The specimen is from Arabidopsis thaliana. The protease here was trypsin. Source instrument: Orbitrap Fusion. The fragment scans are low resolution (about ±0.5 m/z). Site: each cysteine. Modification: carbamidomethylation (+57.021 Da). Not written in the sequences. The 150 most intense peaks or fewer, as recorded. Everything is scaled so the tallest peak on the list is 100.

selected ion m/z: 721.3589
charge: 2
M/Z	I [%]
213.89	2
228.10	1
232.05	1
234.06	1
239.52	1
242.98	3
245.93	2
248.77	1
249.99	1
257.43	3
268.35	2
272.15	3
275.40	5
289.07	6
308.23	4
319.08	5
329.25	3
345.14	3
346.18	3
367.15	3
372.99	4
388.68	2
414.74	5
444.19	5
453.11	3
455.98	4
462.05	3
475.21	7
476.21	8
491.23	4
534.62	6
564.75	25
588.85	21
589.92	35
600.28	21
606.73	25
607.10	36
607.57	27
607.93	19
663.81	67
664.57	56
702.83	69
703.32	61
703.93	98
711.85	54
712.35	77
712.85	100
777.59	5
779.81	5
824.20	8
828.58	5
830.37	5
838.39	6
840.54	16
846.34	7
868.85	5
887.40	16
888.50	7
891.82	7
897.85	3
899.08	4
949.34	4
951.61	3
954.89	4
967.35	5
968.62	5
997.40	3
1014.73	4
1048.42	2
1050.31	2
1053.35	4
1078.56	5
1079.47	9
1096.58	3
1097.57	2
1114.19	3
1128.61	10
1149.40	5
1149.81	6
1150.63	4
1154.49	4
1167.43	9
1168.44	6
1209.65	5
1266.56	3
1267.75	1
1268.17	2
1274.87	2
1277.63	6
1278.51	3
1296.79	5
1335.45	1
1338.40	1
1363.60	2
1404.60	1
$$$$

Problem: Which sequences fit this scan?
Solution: ELACQIHDEAKK (confidence 98%)

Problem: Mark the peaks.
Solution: 475.21: y4, 589.92: y5, 840.54: y7, 1128.61: y9, 564.75: y9++, 600.28: y10++, 242.98: b2, 967.35: b8, 1096.58: b9, 1167.43: b10, 455.98: b4-H2O, 949.34: b8-H2O, 1079.47: b9-NH3, 1149.40: b10-H2O, 1277.63: b11-H2O, 824.20: a7, 712.35: precursor-H2O++, 1097.57: b9 isotope, 1168.44: b10 isotope